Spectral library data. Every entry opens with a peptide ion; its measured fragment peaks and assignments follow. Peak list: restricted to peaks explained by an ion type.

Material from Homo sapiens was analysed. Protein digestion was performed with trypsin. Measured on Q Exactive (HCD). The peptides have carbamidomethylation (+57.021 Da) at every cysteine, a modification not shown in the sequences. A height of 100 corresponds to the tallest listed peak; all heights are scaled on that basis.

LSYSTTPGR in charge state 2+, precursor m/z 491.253
[70.066,33%] <imm. P>
[74.061,10%] <imm. T>
[86.097,100%] <imm. L/I>
[112.087,2%] <imm. R-NH3>
[127.086,7%] <internal-PG-CO>
[136.075,40%] <imm. Y>
[155.081,1%] <internal-PG>
[158.092,4%] <y1-NH3>
[173.128,12%] <a2>
[175.118,19%] <y1>
[183.113,2%] <b2-H2O>
[201.123,10%] <b2>
[223.107,9%] <internal-SY-CO>
[251.103,2%] <internal-SY>
[312.166,2%] <y3-NH3>
[329.191,5%] <y3>
[430.239,5%] <y4>
[531.287,8%] <y5>
[618.319,17%] <y6>
[781.384,10%] <y7>
[868.414,10%] <y8>
How sure: 0.99

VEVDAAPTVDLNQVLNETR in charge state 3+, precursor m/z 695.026
[171.113,10%] <internal-PT-CO>
[175.119,11%] <y1>
[181.097,8%] <internal-PT-H2O>
[187.071,6%] <internal-DA>
[199.107,10%] <internal-PT>
[201.123,49%] <a2>
[211.108,4%] <b2-H2O>
[215.102,8%] <internal-VD>
[228.134,7%] <internal-LN>
[229.118,67%] <b2>
[243.108,9%] <internal-NQ>
[258.108,10%] <internal-DAA>
[276.166,26%] <y2>
[286.139,18%] <internal-VDA>
[326.134,6%] <internal-EVD-H2O>
[328.186,7%] <b3>
[344.145,5%] <internal-EVD>
[357.176,15%] <internal-LNE>
[405.209,9%] <y3>
[413.202,45%] <internal-PTVD>
[415.180,12%] <internal-EVDA>
[443.213,5%] <b4>
[502.225,5%] <y4-NH3>
[514.250,8%] <b5>
[519.252,43%] <y4>
[526.289,11%] <internal-PTVDL>
[557.293,5%] <a6>
[585.287,30%] <b6>
[615.310,6%] <y5-NH3>
[632.336,100%] <y5>
[640.329,8%] <internal-PTVDLN>
[731.404,51%] <y6>
[741.387,10%] <y13-NH3^2>
[749.896,14%] <y13^2>
[765.372,4%] <b8-H2O>
[783.388,5%] <b8>
[842.439,7%] <y7-NH3>
[859.461,31%] <y7>
[882.461,4%] <b9>
[956.476,11%] <y8-NH3>
[973.505,40%] <y8>
[997.482,7%] <b10>
[1086.591,11%] <y9>
[1184.585,7%] <y10-NH3>
[1201.618,19%] <y10>
[1300.684,6%] <y11>
[1498.783,9%] <y13>
How sure: 0.99

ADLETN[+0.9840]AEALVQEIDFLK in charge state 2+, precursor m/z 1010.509
[147.112,22%] <y1>
[159.076,14%] <a2>
[187.071,24%] <b2>
[201.123,13%] <internal-DL-CO>
[213.086,17%] <internal-ET-H2O>
[215.138,13%] <internal-LE-CO>
[229.117,16%] <internal-DL>
[231.097,11%] <internal-ET>
[243.133,59%] <internal-LE>
[258.108,10%] <internal-QE>
[260.196,19%] <y2>
[272.159,13%] <a3>
[288.118,19%] <internal-TN[+0.9840]A>
[300.154,74%] <b3>
[316.113,21%] <internal-N[+0.9840]AE>
[326.170,17%] <internal-LET-H2O>
[344.180,20%] <internal-LET>
[358.159,19%] <internal-DLE>
[387.150,14%] <internal-N[+0.9840]AEA>
[401.202,21%] <a4>
[407.264,29%] <y3>
[411.187,9%] <b4-H2O>
[417.160,24%] <internal-ETN[+0.9840]A>
[429.197,41%] <b4>
[459.207,9%] <internal-DLET>
[486.218,14%] <internal-QEID>
[512.234,24%] <b5-H2O>
[522.291,51%] <y4>
[530.245,24%] <b5>
[635.374,36%] <y5>
[716.307,14%] <b7>
[764.417,41%] <y6>
[796.414,13%] <y14^2>
[796.912,14%] <y14^2 isotope>
[827.333,10%] <b8-H2O>
[845.354,8%] <b8>
[874.464,14%] <y7-H2O>
[875.451,31%] <y7-NH3>
[892.475,66%] <y7>
[991.542,85%] <y8>
[1104.627,65%] <y9>
[1175.663,88%] <y10>
[1286.700,11%] <y11-H2O>
[1304.707,94%] <y11>
[1375.740,28%] <y12>
[1473.747,10%] <y13-NH3>
[1490.771,100%] <y13>
[1591.817,72%] <y14>
[1720.859,11%] <y15>
How sure: 0.99

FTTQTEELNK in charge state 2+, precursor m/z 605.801
[84.045,42%] <imm. E-H2O>
[84.081,40%] <imm. K-NH3>
[86.097,36%] <imm. L/I>
[101.071,18%] <imm. Q>
[102.055,19%] <imm. E>
[120.081,100%] <imm. F>
[129.102,52%] <y1-H2O>
[130.086,12%] <y1-NH3>
[147.112,18%] <y1>
[221.128,71%] <a2>
[231.114,26%] <b2-H2O>
[249.122,35%] <b2>
[261.155,21%] <y2>
[332.159,17%] <b3-H2O>
[374.239,15%] <y3>
[472.737,33%] <y8-H2O^2>
[503.281,12%] <y4>
[561.266,11%] <b5-H2O>
[579.278,10%] <b5>
[596.795,18%] <parent-H2O^2>
[632.325,15%] <y5>
[733.372,54%] <y6>
[844.406,17%] <y7-NH3>
[861.427,32%] <y7>
[962.477,59%] <y8>
[1063.521,16%] <y9>
How sure: 0.99